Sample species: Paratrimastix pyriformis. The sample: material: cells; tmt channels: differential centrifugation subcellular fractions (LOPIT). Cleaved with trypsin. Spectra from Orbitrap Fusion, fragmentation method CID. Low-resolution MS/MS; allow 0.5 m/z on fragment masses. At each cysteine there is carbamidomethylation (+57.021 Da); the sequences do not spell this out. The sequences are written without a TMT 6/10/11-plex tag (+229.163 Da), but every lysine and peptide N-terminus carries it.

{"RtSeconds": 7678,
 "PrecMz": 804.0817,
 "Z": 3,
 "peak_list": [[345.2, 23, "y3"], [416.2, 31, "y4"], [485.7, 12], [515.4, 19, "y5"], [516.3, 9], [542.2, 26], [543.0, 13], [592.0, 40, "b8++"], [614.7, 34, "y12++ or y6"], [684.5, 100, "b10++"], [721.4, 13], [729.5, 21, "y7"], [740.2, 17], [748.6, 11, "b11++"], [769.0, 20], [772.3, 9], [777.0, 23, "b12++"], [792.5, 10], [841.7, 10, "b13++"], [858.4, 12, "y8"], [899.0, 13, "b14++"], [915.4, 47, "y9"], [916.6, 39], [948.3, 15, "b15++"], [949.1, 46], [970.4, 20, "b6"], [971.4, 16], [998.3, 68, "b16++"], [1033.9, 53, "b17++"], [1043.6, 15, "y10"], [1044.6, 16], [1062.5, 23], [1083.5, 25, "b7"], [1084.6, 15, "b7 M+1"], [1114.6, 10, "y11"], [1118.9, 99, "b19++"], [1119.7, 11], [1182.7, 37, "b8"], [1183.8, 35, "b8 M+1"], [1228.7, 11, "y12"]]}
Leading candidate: MPYGEYLVNAQGEDVVAGIR
Certainty: 99%
Other possibilities: none found
Mods: only the fixed ones; Mass error: +1.3 ppm; Share of listed intensity explained: 74%; Backbone bonds with an ion: 13 of 19; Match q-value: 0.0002; Protein's organism: Paratrimastix pyriformis; Residues the ladder does not order: M1-Y6, G18-I19